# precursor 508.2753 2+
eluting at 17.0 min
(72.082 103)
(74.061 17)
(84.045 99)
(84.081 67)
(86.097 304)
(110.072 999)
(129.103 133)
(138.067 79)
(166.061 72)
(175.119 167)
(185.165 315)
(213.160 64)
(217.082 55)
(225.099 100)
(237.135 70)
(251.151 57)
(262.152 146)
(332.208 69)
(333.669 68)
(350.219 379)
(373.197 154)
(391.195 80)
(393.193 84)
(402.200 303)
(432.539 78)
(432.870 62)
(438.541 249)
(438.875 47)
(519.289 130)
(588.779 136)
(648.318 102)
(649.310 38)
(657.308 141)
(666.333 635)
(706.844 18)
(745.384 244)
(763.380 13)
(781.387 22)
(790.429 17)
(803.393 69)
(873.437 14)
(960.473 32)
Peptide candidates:
1) VLHPEQHR	fair, 80%
Assignments:
| m/z | ion |
|---|---|
| 110.072 | imm. H |
| 666.333 | y5 |
| 350.219 | b3 |
| 185.165 | a2 |
| 86.097 | imm. L/I |
| 402.200 | y6(2+) |
| 175.119 | y1 |
| 72.082 | imm. V |
| 648.318 | y5-H2O |
| 84.045 | imm. E-H2O |
| 393.193 | y6-H2O(2+) |
| 803.393 | y6 |
| 332.208 | b3-H2O |
| 333.669 | y5(2+) |
| 213.160 | b2 |
| 251.151 | internal LH |
| 649.310 | y5-NH3 |
Likely co-fragmented peptide: IVHSESQPEKESR, 3+, precursor 509.26. Ions: y2 262.152, y3 391.195, y4 519.289, y6 745.384, b7 781.387, y8 960.473

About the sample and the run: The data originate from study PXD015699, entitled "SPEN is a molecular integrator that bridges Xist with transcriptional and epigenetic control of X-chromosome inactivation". The sample was obtained from Mus musculus. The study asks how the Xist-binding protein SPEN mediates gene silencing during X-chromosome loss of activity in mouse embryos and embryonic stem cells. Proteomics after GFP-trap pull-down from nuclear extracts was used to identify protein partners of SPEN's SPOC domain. Digest: trypsin. Which instrument and fragmentation? Q Exactive HF-X and HCD.